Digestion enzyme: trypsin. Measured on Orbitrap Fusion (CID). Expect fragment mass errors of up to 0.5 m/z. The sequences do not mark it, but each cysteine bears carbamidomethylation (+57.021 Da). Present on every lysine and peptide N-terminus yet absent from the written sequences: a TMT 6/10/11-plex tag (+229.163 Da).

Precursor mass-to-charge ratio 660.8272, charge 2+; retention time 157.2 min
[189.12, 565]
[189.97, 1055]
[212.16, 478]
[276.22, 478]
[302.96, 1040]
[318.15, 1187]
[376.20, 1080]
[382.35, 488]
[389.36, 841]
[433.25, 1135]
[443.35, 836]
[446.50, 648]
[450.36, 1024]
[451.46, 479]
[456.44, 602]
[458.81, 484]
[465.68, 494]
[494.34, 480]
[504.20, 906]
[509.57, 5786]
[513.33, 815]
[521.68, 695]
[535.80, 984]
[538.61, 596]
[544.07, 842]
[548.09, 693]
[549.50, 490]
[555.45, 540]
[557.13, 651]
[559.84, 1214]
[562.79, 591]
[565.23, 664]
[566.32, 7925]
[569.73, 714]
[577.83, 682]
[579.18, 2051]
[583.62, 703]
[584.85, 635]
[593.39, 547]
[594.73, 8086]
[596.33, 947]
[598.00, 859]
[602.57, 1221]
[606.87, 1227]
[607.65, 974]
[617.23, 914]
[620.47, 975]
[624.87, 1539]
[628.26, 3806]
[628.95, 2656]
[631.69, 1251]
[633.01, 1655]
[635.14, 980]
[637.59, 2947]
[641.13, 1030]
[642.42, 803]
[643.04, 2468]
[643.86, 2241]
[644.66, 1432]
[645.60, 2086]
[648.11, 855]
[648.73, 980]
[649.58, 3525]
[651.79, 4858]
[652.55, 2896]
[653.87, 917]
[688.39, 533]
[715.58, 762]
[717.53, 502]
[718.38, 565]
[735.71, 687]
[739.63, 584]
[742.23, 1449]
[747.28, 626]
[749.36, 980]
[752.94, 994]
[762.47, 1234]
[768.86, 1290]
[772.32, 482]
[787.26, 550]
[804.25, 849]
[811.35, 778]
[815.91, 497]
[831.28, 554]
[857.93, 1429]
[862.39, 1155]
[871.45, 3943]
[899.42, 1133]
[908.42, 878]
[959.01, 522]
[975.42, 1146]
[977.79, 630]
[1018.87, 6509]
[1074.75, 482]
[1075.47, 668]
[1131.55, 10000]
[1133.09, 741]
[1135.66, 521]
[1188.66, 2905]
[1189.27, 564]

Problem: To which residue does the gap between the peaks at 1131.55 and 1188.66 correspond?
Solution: That is a gap of 57.11, so it matches glycine (G) (residue mass 57.02).

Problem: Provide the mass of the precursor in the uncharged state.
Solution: Neutral mass = 2 × (m/z − 1.00728) = 1319.640 Da.

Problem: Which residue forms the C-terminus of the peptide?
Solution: That is asparagine (N).

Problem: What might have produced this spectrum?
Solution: YWYEFLGN 98%

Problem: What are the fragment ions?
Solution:
189.97 → y2
302.96 → y3
433.25 → y4-NH3
450.36 → y4
579.18 → y5 or b2
651.79 → precursor-H2O++
742.23 → b3 or y6
871.45 → b4
1131.55 → b6
1188.66 → b7

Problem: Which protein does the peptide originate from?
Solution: Dynein heavy chain 17 (PAPYR_7802, A0ABQ8UEL3), residues 1961 to 1968.